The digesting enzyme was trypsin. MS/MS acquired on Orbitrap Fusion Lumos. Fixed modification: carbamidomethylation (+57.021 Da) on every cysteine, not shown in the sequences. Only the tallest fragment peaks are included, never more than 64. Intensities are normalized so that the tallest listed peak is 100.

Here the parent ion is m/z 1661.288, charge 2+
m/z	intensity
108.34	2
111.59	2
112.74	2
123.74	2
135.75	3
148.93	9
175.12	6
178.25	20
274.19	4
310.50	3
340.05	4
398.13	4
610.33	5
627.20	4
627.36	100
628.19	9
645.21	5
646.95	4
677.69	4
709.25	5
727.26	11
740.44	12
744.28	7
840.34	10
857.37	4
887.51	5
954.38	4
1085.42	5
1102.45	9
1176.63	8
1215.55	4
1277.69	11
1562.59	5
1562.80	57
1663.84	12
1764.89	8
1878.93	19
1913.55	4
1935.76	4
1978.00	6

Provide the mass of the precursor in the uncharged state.
M = (m/z − 1.00728) × 2 = 3320.561 Da.

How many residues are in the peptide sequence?
Its length is 30 residues.

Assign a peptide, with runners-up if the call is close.
DNEGNDVINMLEVNTTPGMTTTSFIPQQVR
Certainty: confident, 99%

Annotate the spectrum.
175.12: y1
274.19: y2
398.13: b4-H2O
610.33: y5-NH3
627.20: b6-H2O
627.36: y5
628.19: b6-NH3
645.21: b6
727.26: b7-NH3
740.44: y6
744.28: b7
840.34: b8-NH3
857.37: b8
887.51: y7
954.38: b9-NH3
1085.42: b10-NH3
1102.45: b10
1176.63: y10
1277.69: y11
1562.80: y14
1663.84: y15
1764.89: y16
1878.93: y17
1978.00: y18

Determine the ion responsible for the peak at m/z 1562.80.
Identity of m/z 1562.80: y14 - the last 14 residues (PGMTTTSFIPQQVR), charge 1+.

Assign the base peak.
The peak at m/z 627.36 is assigned to y5, which represents the last 5 residues (PQQVR), charge 1+.